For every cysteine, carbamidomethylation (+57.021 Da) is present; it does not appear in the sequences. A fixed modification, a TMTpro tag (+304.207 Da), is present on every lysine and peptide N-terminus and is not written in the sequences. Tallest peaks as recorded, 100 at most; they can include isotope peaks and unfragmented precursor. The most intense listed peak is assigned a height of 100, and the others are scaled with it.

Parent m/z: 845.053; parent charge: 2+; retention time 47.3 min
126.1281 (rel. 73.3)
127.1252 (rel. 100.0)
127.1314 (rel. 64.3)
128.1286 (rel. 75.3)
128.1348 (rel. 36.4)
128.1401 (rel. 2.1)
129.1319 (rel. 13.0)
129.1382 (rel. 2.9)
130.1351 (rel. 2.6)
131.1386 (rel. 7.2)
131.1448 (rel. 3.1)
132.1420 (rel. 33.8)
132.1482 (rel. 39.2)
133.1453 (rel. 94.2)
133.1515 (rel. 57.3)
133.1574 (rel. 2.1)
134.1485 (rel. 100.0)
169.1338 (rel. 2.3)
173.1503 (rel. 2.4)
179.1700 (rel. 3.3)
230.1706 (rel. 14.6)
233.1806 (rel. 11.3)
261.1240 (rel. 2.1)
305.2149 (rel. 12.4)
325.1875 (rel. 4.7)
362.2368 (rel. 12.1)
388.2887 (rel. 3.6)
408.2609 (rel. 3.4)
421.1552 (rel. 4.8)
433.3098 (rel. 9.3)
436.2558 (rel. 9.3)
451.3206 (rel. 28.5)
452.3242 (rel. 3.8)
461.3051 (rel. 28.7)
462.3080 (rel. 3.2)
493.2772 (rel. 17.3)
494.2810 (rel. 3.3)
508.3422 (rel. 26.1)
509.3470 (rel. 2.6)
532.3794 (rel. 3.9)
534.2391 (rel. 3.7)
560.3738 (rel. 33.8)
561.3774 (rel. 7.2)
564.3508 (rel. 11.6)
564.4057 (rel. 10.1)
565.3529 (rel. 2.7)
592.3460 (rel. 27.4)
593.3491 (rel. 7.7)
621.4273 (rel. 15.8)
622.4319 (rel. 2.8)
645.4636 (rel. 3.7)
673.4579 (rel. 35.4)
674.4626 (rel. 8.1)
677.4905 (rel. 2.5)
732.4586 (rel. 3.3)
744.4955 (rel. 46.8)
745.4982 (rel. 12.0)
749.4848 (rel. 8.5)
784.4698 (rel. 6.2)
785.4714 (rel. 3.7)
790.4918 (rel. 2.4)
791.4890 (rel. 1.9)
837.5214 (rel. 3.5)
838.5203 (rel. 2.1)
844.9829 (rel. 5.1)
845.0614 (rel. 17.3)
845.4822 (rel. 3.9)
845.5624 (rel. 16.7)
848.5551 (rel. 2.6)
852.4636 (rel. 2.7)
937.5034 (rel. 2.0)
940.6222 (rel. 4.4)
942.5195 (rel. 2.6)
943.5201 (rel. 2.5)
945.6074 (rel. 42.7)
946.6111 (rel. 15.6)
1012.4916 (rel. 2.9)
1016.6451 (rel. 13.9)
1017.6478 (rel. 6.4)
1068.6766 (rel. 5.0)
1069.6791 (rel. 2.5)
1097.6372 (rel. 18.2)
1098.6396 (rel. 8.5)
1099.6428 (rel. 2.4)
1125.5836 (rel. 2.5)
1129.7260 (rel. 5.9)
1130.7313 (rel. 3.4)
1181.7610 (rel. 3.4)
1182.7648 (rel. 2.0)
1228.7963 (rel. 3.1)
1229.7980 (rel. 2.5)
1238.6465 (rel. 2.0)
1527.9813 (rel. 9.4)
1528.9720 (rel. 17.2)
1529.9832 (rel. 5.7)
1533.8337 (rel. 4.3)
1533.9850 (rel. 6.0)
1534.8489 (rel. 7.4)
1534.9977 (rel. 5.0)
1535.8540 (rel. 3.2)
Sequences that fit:
- GVVLAPVQLGK [firm, 99%]
PTMs: only the fixed ones; Molecular formula: C66[13C]14H139N15[15N]4O19; Explained intensity: 78%; Organism: Homo sapiens; Neutral mass: 1688.091 Da; Specificity: one end was not made by the enzyme; Order not shown by the fragments: none
What each peak is: 126.1281: reporter ion, 127.1252: reporter ion, 127.1314: reporter ion, 128.1286: reporter ion, 128.1348: reporter ion, 128.1401: reporter ion, 129.1319: reporter ion, 129.1382: reporter ion, 130.1351: reporter ion, 131.1386: reporter ion, 131.1448: reporter ion, 132.1420: reporter ion, 132.1482: reporter ion, 133.1453: reporter ion, 133.1515: reporter ion, 133.1574: reporter ion, 134.1485: reporter ion, 305.2149: cleaved tag, 325.1875: int. PVQ, 362.2368: b1, 433.3098: a2, 451.3206: y1, 452.3242: y1 13C, 461.3051: b2, 462.3080: b2 13C, 508.3422: y2, 509.3470: y2 13C, 532.3794: a3, 560.3738: b3, 561.3774: b3 13C, 621.4273: y3, 622.4319: y3 13C, 645.4636: a4, 673.4579: b4, 674.4626: b4 13C, 732.4586: y4-NH3, 744.4955: b5, 745.4982: b5 13C, 749.4848: y4, 848.5551: y5, 940.6222: b7, 945.6074: y6, 946.6111: y6 13C, 1016.6451: y7, 1017.6478: y7 13C, 1068.6766: b8, 1069.6791: b8 13C, 1129.7260: y8, 1130.7313: y8 13C, 1181.7610: b9, 1182.7648: b9 13C, 1228.7963: y9, 1229.7980: y9 13C

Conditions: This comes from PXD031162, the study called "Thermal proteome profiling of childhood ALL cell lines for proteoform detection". Organism(s): Homo sapiens. Sample conditions: material: cells; health: childhood B cell precursor acute lymphoblastic leukemia; extract: soluble protein after heat treatment; fraction: 57. Peptides were generated by digestion with trypsin. Acquisition: HCD on Q Exactive HF.